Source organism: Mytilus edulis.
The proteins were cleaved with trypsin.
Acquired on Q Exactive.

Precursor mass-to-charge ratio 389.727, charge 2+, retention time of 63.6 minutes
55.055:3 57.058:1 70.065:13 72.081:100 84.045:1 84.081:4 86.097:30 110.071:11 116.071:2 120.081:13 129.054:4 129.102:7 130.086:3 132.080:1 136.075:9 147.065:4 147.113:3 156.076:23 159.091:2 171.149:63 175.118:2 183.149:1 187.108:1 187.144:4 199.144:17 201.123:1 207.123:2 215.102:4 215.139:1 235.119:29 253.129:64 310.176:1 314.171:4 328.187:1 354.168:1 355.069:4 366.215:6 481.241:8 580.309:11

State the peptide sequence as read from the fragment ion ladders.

At charge 2+, a precursor m/z of 389.727 gives a neutral mass of 777.439 Da.

The y series goes from the C-terminus, and its starting value is water plus a proton (19.018):
y1 156.076: +137.058 = H
y2 253.129: +97.053 = P
y3 366.215: +113.086 = L/I
y4 481.241: +115.026 = D
y5 580.309: +99.068 = V
Delta (MH+ - last y): 198.14 = a gap consistent with V + V

Partial sequence: (198.14 Da)VDLPH. L = Leu or Ile.

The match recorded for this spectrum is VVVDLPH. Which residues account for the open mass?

- VV: calculated 198.137, observed 198.14
Calculated mass 777.438 Da; observed 777.439 Da.

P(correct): 0.98
Marked peaks:
m/z 70.07: immonium P
m/z 72.08: immonium V
m/z 86.10: immonium L/I
m/z 110.07: immonium H
m/z 156.08: y1
m/z 171.15: a2
m/z 187.11: internal VD-CO
m/z 199.14: b2
m/z 215.10: internal VD
m/z 235.12: y2-H2O
m/z 253.13: y2
m/z 314.17: internal VVD
m/z 328.19: internal VDL
m/z 366.22: y3
m/z 481.24: y4
m/z 580.31: y5